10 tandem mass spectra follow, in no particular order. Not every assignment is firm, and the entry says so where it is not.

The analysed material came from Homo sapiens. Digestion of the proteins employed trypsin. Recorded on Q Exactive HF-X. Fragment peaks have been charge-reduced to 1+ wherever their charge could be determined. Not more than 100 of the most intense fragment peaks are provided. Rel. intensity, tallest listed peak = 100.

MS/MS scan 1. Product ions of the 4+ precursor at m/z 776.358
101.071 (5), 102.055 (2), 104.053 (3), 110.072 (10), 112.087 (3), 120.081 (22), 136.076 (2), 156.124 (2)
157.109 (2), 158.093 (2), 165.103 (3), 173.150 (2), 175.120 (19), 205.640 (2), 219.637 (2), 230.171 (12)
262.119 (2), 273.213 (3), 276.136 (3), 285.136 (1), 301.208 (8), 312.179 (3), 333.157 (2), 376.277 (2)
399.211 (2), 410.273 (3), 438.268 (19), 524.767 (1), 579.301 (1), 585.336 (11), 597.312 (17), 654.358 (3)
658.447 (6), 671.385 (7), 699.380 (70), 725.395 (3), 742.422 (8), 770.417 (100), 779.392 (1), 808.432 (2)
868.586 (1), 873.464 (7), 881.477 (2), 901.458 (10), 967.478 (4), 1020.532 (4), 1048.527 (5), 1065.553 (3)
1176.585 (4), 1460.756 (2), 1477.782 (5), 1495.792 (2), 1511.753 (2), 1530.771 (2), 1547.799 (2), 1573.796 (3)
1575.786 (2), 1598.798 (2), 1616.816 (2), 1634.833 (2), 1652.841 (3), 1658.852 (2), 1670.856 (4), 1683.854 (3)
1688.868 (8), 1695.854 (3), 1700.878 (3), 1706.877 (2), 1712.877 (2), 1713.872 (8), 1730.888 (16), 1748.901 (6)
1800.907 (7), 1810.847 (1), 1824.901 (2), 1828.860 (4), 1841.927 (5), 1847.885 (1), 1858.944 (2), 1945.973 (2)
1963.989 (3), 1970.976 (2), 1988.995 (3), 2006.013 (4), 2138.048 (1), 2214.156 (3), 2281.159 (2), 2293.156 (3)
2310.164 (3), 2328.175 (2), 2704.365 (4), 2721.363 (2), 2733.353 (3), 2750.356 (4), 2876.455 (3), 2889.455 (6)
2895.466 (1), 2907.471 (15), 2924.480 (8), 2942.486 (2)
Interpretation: (+229.16)-AHFNAMFQPSS(+79.97)PTRRPGFS(+79.97)PTSHR
Confidence: 0.70
Next best: (+229.16)-AHFNAMFQPS(+79.97)SPTRRPGFS(+79.97)PTSHR, 0.15; (+229.16)-AHFNAMFQPS(+79.97)S(+79.97)PTRRPGFSPTSHR, 0.05
Annotated peaks for the leading candidate:
b5: 770.417
b4: 699.380
F immonium: 120.081
y1: 175.120
b2: 438.268
y5: 597.312
tag ion: 230.171
b3: 585.336
H immonium: 110.072
b6: 901.458
b1: 301.208
a5: 742.422
a4: 671.385
a6: 873.464
y13-H3PO4: 1477.782
b7: 1048.527
Q immonium: 101.071
b8: 1176.585
a7: 1020.532
y16-H3PO4: 1828.860
y9-H3PO4: 967.478
a2: 410.273
R-NH3 immonium: 112.087
a1: 273.213
internal FQ: 276.136
M immonium: 104.053
y2: 312.179
b2²⁺: 219.637
y1-NH3: 158.093
internal FNA: 333.157
internal FN: 262.119
y3: 399.211
y1-H2O: 157.109
y5-H2O: 579.301
b7²⁺: 524.767
internal HF: 285.136

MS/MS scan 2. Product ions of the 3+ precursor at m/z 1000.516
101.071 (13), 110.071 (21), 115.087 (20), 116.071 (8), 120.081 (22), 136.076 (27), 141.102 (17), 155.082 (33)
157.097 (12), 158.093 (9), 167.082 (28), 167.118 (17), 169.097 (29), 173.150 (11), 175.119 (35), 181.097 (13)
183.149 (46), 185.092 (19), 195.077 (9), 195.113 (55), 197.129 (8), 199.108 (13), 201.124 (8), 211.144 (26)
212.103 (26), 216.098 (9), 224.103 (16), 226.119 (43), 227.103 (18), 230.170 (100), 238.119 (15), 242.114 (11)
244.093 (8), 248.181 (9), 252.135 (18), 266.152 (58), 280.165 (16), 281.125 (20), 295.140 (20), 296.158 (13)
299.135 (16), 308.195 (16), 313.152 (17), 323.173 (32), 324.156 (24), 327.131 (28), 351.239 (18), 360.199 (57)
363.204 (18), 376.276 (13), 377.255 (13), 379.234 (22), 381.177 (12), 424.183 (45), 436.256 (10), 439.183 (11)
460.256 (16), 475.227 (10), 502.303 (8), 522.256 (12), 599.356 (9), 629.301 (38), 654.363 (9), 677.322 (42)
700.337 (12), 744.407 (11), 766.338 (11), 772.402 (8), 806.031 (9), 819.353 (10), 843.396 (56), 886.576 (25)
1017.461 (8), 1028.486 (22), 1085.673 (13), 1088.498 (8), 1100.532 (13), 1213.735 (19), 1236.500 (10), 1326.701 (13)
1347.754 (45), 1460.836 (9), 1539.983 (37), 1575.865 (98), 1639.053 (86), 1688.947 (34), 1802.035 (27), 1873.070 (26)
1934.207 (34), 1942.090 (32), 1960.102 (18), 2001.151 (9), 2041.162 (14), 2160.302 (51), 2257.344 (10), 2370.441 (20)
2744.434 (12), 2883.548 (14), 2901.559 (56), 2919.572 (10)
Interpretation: (+229.16)-TSNTLEK(+229.16)DLDLLASVPS(+79.97)PSSSGSR
Confidence: 0.85
Next best: other, 0.15
PTMs: a TMT 6/10/11-plex tag on the N-terminus, a TMT 6/10/11-plex tag on K7 and phosphorylation on S17
Theoretical neutral mass: 2998.5266 Da
Explained intensity: 26%
Annotated peaks:
tag ion: 230.170
b10: 1575.865
y9-H3PO4: 843.396
b8: 1347.754
y7: 677.322
y1: 175.119
b11: 1688.947
b14-H2O: 1942.090
b12: 1802.035
b13: 1873.070
b14: 1960.102
y5-H2O²⁺: 238.119
b15-H2O: 2041.162
y12-H3PO4: 1100.532
y14-H3PO4: 1326.701
y5-H2O: 475.227
y1-NH3: 158.093
b9: 1460.836

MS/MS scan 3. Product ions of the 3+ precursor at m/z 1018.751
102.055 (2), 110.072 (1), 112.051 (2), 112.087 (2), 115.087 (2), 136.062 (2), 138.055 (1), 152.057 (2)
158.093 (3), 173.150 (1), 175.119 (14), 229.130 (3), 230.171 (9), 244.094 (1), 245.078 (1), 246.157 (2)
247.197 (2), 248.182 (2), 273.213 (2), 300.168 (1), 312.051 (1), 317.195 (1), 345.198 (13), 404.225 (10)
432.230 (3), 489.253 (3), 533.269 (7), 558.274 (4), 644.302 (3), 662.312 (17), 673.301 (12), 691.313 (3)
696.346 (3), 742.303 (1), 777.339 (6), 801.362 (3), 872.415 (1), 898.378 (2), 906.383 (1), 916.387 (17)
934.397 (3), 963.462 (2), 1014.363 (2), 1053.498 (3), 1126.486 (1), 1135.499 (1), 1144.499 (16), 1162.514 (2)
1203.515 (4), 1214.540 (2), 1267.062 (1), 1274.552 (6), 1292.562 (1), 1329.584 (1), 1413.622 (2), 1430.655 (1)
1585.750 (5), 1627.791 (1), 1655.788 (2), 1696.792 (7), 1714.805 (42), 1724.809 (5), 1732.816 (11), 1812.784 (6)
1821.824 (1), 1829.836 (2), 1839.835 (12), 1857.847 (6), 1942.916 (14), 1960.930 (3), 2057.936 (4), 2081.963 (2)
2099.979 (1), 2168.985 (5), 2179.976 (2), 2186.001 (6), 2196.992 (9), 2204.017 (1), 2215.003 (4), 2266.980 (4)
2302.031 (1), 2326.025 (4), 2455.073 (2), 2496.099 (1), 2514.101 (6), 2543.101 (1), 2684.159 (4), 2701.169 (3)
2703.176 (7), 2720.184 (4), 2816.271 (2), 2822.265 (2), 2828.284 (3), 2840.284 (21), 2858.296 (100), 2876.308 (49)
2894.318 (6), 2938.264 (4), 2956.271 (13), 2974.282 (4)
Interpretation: (+229.16)-DSGS(+79.97)DQDLDGAGVRAS(+79.97)DLEDEESAAR
Confidence: 0.99
Next best: none found
PTMs: a TMT 6/10/11-plex tag on the N-terminus, phosphorylation on S4 and phosphorylation on S16
Theoretical neutral mass: 3053.2339 Da
Explained intensity: 40%
Annotated peaks:
y17-H3PO4: 1714.805
y6: 662.312
b7-H3PO4: 916.387
b9-H3PO4: 1144.499
y1: 175.119
y19-H3PO4: 1942.916
b1: 345.198
b5-H3PO4: 673.301
y4: 404.225
tag ion: 230.171
y5: 533.269
y21-H3PO4: 2186.001
y7: 777.339
y17: 1812.784
y12-H3PO4: 1274.552
b4-H3PO4: 558.274
y20-H3PO4: 2057.936
y11-H3PO4: 1203.515
y2-NH3: 229.130
y1-NH3: 158.093
b3: 489.253
b6-H3PO4: 801.362
y6-H2O: 644.302
b2: 432.230
R-NH3 immonium: 112.087
y2: 246.157
b7: 1014.363
y17-NH3²⁺: 898.378
E immonium: 102.055
b15-H3PO4: 1655.788
y18-H3PO4: 1829.836
y3-NH3: 300.168
y3: 317.195
y8: 906.383
y13-H3PO4: 1430.655
internal DGA: 244.094
b12-H3PO4: 1329.584

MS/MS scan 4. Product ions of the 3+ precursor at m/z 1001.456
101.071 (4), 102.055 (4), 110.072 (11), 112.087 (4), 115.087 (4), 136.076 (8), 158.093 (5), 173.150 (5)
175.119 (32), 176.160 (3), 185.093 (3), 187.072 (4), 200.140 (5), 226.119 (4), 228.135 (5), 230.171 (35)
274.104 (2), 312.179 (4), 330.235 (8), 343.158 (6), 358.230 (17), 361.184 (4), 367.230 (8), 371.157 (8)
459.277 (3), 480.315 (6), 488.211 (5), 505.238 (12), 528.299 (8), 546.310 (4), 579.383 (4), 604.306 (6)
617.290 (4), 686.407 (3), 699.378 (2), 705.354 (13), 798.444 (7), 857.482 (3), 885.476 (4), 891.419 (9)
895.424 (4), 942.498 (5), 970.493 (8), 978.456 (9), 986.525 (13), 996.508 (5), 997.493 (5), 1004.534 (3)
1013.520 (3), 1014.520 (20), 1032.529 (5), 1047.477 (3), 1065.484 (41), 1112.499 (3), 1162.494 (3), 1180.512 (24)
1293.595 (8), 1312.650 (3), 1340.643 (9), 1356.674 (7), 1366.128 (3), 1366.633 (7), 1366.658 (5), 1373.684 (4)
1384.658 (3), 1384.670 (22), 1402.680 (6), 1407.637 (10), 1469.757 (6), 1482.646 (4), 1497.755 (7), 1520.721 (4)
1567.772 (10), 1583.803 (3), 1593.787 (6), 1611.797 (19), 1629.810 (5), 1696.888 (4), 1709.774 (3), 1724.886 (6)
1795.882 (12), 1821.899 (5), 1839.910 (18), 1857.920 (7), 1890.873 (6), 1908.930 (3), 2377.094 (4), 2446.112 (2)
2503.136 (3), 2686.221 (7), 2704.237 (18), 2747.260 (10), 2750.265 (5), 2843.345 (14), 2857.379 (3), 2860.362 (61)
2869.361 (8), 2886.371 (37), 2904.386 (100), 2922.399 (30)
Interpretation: (+229.16)-QTS(+79.97)NRSEPSGEINIDSSGETVGSGER
Confidence: 0.50
Next best: (+229.16)-QTSNRS(+79.97)EPSGEINIDSSGETVGSGER, 0.40; (+229.16)-QTSNRSEPS(+79.97)GEINIDSSGETVGSGER, 0.10
Annotated peaks for the leading candidate:
y11: 1065.484
tag ion: 230.171
y1: 175.119
y12: 1180.512
b11-H3PO4: 1384.670
b7-H3PO4: 1014.520
b13-H3PO4: 1611.797
b15-H3PO4: 1839.910
b1: 358.230
y7: 705.354
y5: 505.238
y14: 1407.637
y10: 978.456
y9: 891.419
y13: 1293.595
a1: 330.235
internal EPSG: 371.157
b3-H3PO4: 528.299
b12-H3PO4: 1497.755
b5-H3PO4: 798.444
y19: 1890.873
y6: 604.306
b14-H3PO4: 1724.886
y5-NH3: 488.211
y1-NH3: 158.093
E immonium: 102.055
y23: 2377.094
Q immonium: 101.071
y15: 1520.721
R-NH3 immonium: 112.087
b11: 1482.646
y3: 361.184
b6-H3PO4: 885.476
y11-H2O: 1047.477
b13: 1709.774
b2: 459.277
y12-H2O: 1162.494
b7: 1112.499
internal SGE: 274.104
y24-H3PO4: 2446.112

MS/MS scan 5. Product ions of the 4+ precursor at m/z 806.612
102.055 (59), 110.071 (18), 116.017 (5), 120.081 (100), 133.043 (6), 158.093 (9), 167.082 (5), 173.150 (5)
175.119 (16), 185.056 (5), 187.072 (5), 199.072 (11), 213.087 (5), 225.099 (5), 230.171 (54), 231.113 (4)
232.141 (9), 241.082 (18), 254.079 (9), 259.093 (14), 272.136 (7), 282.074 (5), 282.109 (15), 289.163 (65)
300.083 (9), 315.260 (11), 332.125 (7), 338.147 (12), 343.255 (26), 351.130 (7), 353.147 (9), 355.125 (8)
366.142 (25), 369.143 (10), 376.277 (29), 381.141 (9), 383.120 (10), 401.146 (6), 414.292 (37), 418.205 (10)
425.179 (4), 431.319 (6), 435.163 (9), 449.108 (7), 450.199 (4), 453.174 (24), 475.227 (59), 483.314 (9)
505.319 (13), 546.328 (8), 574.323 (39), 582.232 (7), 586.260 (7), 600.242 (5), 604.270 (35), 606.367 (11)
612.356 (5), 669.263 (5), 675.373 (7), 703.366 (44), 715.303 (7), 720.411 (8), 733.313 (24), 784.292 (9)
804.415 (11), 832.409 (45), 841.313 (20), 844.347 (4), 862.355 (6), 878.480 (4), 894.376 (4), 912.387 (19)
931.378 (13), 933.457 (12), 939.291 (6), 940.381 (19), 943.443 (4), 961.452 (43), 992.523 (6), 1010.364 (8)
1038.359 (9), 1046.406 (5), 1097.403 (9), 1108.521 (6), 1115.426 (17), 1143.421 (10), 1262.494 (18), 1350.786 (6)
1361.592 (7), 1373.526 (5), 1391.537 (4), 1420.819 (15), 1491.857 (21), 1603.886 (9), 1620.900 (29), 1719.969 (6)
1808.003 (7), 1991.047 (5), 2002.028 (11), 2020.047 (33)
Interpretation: (+42.01)-ADHSFS(+79.97)DGVPS(+79.97)DSVEAAK(+229.16)NASNTEK(+229.16)
Confidence: 0.55
Next best: (+42.01)-ADHSFS(+79.97)DGVPSDS(+79.97)VEAAK(+229.16)NASNTEK(+229.16), 0.40
Annotated peaks for the leading candidate:
F immonium: 120.081
E immonium: 102.055
tag ion: 230.171
y1: 376.277
y11: 1620.900
b3: 366.142
b4: 453.174
y10: 1491.857
b8-H3PO4: 841.313
b9-H3PO4: 940.381
H immonium: 110.071
y9: 1420.819
y2: 505.319
a3: 338.147
y3: 606.367
b7-H3PO4: 784.292
b4-H2O: 435.163
y11-NH3: 1603.886
b9: 1038.359
a9: 1010.364
y4: 720.411
b5-H2O: 582.232
b8: 939.291
y7: 992.523
y12: 1719.969
b5: 600.242
y15-H3PO4: 1991.047
b6-H3PO4: 669.263
a4: 425.179
y6: 878.480

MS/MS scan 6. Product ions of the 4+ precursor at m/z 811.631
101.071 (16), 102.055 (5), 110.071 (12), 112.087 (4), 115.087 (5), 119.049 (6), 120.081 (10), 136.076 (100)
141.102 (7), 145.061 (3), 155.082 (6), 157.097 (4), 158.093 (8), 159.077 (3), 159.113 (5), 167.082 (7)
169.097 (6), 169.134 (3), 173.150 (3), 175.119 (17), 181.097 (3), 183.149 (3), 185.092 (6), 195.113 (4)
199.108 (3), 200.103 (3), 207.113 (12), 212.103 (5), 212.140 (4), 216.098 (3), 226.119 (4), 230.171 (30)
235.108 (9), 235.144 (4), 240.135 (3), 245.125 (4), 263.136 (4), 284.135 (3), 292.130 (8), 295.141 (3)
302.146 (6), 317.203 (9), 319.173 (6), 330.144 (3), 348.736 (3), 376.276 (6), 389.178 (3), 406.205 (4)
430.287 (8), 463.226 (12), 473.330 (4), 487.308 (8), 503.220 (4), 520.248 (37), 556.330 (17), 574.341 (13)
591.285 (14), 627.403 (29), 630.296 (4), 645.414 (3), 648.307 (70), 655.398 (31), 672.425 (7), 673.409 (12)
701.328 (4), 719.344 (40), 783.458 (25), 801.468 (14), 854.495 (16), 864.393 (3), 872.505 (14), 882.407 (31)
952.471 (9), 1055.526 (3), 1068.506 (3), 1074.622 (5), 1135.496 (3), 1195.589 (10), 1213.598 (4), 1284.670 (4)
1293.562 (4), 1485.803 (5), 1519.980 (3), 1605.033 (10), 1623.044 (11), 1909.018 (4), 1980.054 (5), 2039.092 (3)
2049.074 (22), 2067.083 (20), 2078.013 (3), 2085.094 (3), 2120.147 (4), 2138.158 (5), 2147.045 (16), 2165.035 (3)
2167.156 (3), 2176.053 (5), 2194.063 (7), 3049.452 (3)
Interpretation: (+229.16)-SLGSVQAPS(+79.97)YGARPVSS(+79.97)AASVYAGAGGSGSR
Confidence: 0.45
Next best: (+229.16)-SLGSVQAPS(+79.97)YGARPVS(+79.97)SAASVYAGAGGSGSR, 0.40; (+229.16)-SLGSVQAPSYGARPVS(+79.97)S(+79.97)AASVYAGAGGSGSR, 0.10
Annotated peaks for the leading candidate:
Y immonium: 136.076
y8: 648.307
y9: 719.344
y6: 520.248
y10: 882.407
b5-H2O: 655.398
tag ion: 230.171
b6-H2O: 783.458
y1: 175.119
b4-H2O: 556.330
b7-H2O: 854.495
Q immonium: 101.071
y7: 591.285
b7: 872.505
b6: 801.468
b4: 574.341
internal YA-CO: 207.113
y5: 463.226
b5: 673.409
internal YA: 235.108
b1: 317.203
b2: 430.287
internal YGA: 292.130
b3: 487.308
y1-NH3: 158.093
internal AP-CO: 141.102
y3-NH3: 302.146
internal AP: 169.097
y3: 319.173
b13-H3PO4: 1485.803
y9-H2O: 701.328
y4: 406.205
R-NH3 immonium: 112.087
y6-NH3: 503.220
y2-NH3: 245.125
y8-H2O: 630.296
internal QA: 200.103
a5: 645.414
b19-H3PO4: 2078.013
internal GS: 145.061
internal AS: 159.077
y4-NH3: 389.178
y12: 1068.506
y10-H2O: 864.393

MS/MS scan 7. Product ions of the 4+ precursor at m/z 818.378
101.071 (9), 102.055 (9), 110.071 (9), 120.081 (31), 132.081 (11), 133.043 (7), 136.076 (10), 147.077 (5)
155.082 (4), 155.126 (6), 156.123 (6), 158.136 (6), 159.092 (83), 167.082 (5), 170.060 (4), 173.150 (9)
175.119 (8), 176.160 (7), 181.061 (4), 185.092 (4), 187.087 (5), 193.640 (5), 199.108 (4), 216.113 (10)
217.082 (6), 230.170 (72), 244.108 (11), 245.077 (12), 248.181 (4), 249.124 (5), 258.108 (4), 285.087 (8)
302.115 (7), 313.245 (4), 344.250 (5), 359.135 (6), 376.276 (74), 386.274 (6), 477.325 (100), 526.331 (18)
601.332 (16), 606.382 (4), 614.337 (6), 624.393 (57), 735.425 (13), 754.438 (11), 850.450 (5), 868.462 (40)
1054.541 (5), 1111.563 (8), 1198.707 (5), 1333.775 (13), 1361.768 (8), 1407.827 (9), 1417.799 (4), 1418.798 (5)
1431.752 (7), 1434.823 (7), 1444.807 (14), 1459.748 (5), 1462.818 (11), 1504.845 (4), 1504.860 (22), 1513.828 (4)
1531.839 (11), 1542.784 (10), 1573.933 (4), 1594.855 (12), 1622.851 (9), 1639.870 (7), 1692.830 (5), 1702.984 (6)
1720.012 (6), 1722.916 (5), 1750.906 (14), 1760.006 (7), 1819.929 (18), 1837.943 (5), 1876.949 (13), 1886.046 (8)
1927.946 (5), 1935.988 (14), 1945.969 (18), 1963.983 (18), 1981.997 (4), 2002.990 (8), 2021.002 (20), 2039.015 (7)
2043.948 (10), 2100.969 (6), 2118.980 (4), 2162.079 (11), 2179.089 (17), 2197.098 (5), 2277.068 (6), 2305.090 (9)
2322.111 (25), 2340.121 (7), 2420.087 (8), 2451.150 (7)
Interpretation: (+229.16)-RAS(+79.97)SK(+229.16)GGGGYTC(+57.02)QSGS(+79.97)GWDEFTK(+229.16)
Confidence: 0.30
Next best: (+229.16)-RAS(+79.97)SK(+229.16)GGGGYTC(+57.02)QS(+79.97)GSGWDEFTK(+229.16), 0.30; (+229.16)-RASS(+79.97)K(+229.16)GGGGYTC(+57.02)QSGS(+79.97)GWDEFTK(+229.16), 0.10; (+229.16)-RASS(+79.97)K(+229.16)GGGGYTC(+57.02)QS(+79.97)GSGWDEFTK(+229.16), 0.10; other, 0.20
Annotated peaks for the leading candidate:
y2: 477.325
W immonium: 159.092
y1: 376.276
tag ion: 230.170
y3: 624.393
y5: 868.462
F immonium: 120.081
b3-H3PO4: 526.331
b13-H3PO4: 1750.906
y4-H2O: 735.425
internal DE: 245.077
b11-H3PO4: 1462.818
internal GW: 244.108
Y immonium: 136.076
b11-H2O: 1542.784
internal GW-CO: 216.113
Q immonium: 101.071
b12-H3PO4: 1622.851
E immonium: 102.055
y7: 1111.563
b10-H3PO4: 1361.768
b19-H3PO4: 2420.087
C(cam) immonium: 133.043
a10: 1431.752
internal WD: 302.115
internal DE-CO: 217.082
b1: 386.274
internal GWD: 359.135
b10: 1459.748
y6: 1054.541
internal FT: 249.124
b9-H3PO4: 1198.707
b1²⁺: 193.640
y5-H2O: 850.450
b14-H3PO4: 1837.943
b17-H3PO4: 2118.980
y3-H2O: 606.382

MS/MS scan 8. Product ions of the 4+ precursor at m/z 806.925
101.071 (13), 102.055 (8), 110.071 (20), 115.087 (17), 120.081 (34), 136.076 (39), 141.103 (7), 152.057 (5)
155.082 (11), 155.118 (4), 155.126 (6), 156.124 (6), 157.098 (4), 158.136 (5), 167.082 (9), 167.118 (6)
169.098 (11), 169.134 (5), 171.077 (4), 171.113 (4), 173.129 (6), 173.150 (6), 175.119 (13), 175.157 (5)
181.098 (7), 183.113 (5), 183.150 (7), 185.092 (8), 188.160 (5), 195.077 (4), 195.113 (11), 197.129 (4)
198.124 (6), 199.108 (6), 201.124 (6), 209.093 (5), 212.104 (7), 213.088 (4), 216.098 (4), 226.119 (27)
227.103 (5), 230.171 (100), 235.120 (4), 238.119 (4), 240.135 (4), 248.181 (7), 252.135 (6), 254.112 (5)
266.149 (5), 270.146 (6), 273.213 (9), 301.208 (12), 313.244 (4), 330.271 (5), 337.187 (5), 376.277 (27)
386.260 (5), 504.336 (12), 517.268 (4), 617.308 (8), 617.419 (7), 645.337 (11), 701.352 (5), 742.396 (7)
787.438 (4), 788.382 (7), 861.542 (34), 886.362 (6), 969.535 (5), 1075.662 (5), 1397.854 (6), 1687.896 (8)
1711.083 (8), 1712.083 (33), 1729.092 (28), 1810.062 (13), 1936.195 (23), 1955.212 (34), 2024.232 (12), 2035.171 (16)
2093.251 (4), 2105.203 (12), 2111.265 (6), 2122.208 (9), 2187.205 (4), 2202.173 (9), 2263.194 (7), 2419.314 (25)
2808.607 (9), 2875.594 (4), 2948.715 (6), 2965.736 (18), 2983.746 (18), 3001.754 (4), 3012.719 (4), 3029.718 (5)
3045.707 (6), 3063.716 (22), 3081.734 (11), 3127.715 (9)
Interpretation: (+229.16)-AM(+15.99)S(+79.97)TTSISS(+79.97)PQPGK(+229.16)LRSPFLQK(+229.16)
Confidence: 0.20
Next best: (+229.16)-AM(+15.99)S(+79.97)TTSISSPQPGK(+229.16)LRS(+79.97)PFLQK(+229.16), 0.15; (+229.16)-AM(+15.99)S(+79.97)TTS(+79.97)ISSPQPGK(+229.16)LRSPFLQK(+229.16), 0.10; (+229.16)-AM(+15.99)S(+79.97)TT(+79.97)SISSPQPGK(+229.16)LRSPFLQK(+229.16), 0.10; other, 0.45
Annotated peaks for the leading candidate:
tag ion: 230.171
F immonium: 120.081
y5: 861.542
y11: 1729.092
y1: 376.277
y13-H2O: 1936.195
Q immonium: 101.071
b1: 301.208
y2: 504.336
a1: 273.213
y11-H2O: 1711.083
y3: 617.419
b6-H2O: 886.362
b3-H3PO4: 517.268

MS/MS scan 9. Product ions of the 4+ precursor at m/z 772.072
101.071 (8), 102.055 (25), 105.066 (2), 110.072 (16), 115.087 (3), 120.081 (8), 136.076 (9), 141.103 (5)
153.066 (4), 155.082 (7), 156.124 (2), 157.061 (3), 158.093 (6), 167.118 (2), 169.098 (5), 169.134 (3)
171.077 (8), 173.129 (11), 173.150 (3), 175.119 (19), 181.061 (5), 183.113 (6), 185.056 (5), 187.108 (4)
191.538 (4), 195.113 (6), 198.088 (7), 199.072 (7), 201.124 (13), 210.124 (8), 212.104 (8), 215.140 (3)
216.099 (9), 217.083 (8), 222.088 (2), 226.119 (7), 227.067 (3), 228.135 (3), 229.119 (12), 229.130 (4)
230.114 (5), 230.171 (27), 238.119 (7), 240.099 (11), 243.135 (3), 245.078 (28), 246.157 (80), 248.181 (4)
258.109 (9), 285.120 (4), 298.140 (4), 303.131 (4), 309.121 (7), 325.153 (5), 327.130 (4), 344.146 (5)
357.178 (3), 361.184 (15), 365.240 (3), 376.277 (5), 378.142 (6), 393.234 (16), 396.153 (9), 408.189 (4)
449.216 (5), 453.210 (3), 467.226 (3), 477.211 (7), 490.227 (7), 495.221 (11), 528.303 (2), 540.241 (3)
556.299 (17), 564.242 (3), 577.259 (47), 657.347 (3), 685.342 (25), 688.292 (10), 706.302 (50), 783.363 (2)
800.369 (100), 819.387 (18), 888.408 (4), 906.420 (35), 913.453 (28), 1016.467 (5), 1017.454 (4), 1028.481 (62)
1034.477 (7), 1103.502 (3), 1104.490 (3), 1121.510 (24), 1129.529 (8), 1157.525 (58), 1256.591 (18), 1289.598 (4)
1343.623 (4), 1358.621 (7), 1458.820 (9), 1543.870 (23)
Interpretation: (+229.16)-YYEDLDEVSS(+79.97)TSS(+79.97)VSQSLESEDAR
Confidence: 0.30
Next best: (+229.16)-YYEDLDEVSSTS(+79.97)S(+79.97)VSQSLESEDAR, 0.25; (+229.16)-YYEDLDEVSST(+79.97)SS(+79.97)VSQSLESEDAR, 0.20; (+229.16)-YYEDLDEVSS(+79.97)TS(+79.97)SVSQSLESEDAR, 0.05; other, 0.20
Annotated peaks for the leading candidate:
b4: 800.369
y2: 246.157
b6: 1028.481
b7: 1157.525
y6: 706.302
y5: 577.259
y8: 906.420
internal ED: 245.078
b5: 913.453
tag ion: 230.171
b3: 685.342
E immonium: 102.055
y10: 1121.510
y1: 175.119
y7: 819.387
b8: 1256.591
b2: 556.299
b1: 393.234
y3: 361.184
internal SL: 201.124
internal DL: 229.119
internal SL-CO: 173.129
y6-H2O: 688.292
internal SQ: 216.099
Y immonium: 136.076
Q immonium: 101.071
a7: 1129.529
internal ES: 217.083
y4: 490.227
y9: 1034.477
internal SQ-H2O: 198.088
internal ES-H2O: 199.072
internal SL-H2O: 183.113
y1-NH3: 158.093
internal VS-H2O: 169.098
internal DLD: 344.146
y9-H2O: 1016.467
y8-H2O: 888.408
internal SQS-H2O: 285.120
y2-NH3: 229.130
y9-NH3: 1017.454
internal VS: 187.108
y12-H3PO4: 1289.598
internal SQS: 303.131
b9: 1343.623
internal ED-H2O: 227.067
a1: 365.240
a3: 657.347
internal LE: 243.135
internal LE-CO: 215.140
y10-NH3: 1104.490
y10-H2O: 1103.502
a2: 528.303

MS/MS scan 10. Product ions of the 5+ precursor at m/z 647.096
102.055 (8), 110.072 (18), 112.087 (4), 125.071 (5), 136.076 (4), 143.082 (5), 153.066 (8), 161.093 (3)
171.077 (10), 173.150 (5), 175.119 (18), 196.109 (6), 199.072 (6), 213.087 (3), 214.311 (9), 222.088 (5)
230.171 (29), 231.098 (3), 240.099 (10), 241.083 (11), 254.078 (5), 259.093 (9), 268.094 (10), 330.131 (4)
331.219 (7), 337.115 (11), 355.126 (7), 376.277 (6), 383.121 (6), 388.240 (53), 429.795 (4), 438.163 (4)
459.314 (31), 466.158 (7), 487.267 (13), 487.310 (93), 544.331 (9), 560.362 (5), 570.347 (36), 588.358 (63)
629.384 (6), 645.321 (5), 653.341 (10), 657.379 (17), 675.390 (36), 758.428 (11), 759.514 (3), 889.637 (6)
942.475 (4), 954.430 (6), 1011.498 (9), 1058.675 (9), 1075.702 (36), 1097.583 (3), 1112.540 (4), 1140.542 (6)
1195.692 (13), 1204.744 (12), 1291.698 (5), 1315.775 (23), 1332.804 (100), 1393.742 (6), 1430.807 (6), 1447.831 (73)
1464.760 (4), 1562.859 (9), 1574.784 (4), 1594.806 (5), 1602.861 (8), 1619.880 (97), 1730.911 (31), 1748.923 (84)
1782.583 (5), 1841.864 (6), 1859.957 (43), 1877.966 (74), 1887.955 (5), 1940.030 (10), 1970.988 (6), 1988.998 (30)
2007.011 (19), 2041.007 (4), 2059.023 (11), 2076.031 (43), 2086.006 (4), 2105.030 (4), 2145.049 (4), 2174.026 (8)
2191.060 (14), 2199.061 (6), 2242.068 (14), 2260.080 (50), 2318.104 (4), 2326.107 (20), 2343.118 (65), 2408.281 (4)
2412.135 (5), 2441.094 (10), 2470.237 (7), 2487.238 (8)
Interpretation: (+229.16)-TGVTSTS(+79.97)DS(+79.97)EEEGDDQEGEK(+229.16)K(+229.16)R
Confidence: 0.75
Next best: (+229.16)-TGVTST(+79.97)SDS(+79.97)EEEGDDQEGEK(+229.16)K(+229.16)R, 0.20
Annotated peaks for the leading candidate:
y7: 1332.804
y10: 1619.880
b3: 487.310
y11: 1748.923
y12: 1877.966
y8: 1447.831
b4: 588.358
b2: 388.240
y12-H2O: 1859.957
y14-H3PO4: 2076.031
b5: 675.390
y5: 1075.702
b4-H2O: 570.347
a3: 459.314
y11-H2O: 1730.911
y13-H2O: 1988.998
tag ion: 230.171
y7-NH3: 1315.775
y13: 2007.011
y1: 175.119
b5-H2O: 657.379
y15-H3PO4: 2191.060
y6: 1204.744
internal EE-H2O: 241.083
b6-H2O: 758.428
internal GEK(+229.16): 544.331
y5-NH3: 1058.675
internal EE: 259.093
y9: 1562.859
y14: 2174.026
E immonium: 102.055
y10-NH3: 1602.861
b1: 331.219
y3: 889.637
y8-NH3: 1430.807
a4: 560.362
R-NH3 immonium: 112.087
internal EE-CO: 231.098